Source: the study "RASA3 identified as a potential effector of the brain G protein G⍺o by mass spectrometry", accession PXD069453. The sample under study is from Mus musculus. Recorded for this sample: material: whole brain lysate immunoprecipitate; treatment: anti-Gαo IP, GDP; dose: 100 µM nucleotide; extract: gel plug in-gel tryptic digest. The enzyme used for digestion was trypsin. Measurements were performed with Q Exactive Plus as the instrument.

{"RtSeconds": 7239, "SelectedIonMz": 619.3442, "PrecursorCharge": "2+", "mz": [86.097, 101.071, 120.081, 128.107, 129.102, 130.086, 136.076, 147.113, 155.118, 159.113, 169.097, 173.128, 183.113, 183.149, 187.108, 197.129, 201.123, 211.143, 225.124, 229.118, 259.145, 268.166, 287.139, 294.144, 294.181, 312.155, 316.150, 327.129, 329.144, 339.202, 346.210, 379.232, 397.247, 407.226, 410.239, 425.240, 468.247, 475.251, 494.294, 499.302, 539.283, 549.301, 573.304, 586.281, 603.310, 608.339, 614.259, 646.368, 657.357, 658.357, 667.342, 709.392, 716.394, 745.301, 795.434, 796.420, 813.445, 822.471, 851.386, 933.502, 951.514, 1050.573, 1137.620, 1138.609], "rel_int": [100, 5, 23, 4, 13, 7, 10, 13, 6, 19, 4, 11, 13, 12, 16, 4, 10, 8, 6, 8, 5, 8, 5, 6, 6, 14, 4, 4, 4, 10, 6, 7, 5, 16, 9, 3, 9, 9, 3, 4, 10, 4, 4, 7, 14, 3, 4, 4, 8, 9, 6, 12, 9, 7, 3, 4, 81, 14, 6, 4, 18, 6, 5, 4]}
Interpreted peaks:
| m/z | ion |
|---|---|
| 147.113 | y1 +K |
| 346.210 | y3 +AQ |
| 475.251 | y4 +E |
| 603.310 | y5 +Q |
| 716.394 | y6 +L |
| 813.445 | y7 +P |
| 407.226 | y7++ |
| 225.124 | b2 +(-17.03)-QL |
| 312.155 | b3 +S |
| 425.240 | b4 +L |
| 129.102 | y1-H2O |
| 130.086 | y1-NH3 |
| 586.281 | y5-NH3 |
| 795.434 | y7-H2O |
| 796.420 | y7-NH3 |
| 294.144 | b3-H2O |
| 197.129 | a2 |
| 397.247 | a4 |
| 173.128 | int(LS-CO) |
| 183.113 | int(LS-H2O) |
| 183.149 | int(LP-CO) |
| 201.123 | int(LS) |
| 211.143 | int(LP) |
| 329.144 | int(QEA) |
| 339.202 | int(PLQ) |
| 468.247 | int(PLQE) |
| 539.283 | int(PLQEA) |
| 667.342 | int(PLQEAQ) |
| 86.097 | Imm-L/I |
| 101.071 | Imm-Q |
Top candidate: (-17.03)-QLSLPLQEAQK [99%]
PTMs: cyclisation to pyroglutamate on the N-terminus
Molecular formula: C55H92N14O18
Calculated monoisotopic mass: 1236.6714 Da
Precursor error: +2.0 ppm
Bonds covered: 8 of 10
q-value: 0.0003
Protein: AP-2 complex subunit alpha-1 (Ap2a1, P17426)
Position in protein: 881-891
Organism: Mus musculus
Precursor neutral mass: 1236.674 Da
Residues the ladder does not order: Q1-L2, A9-Q10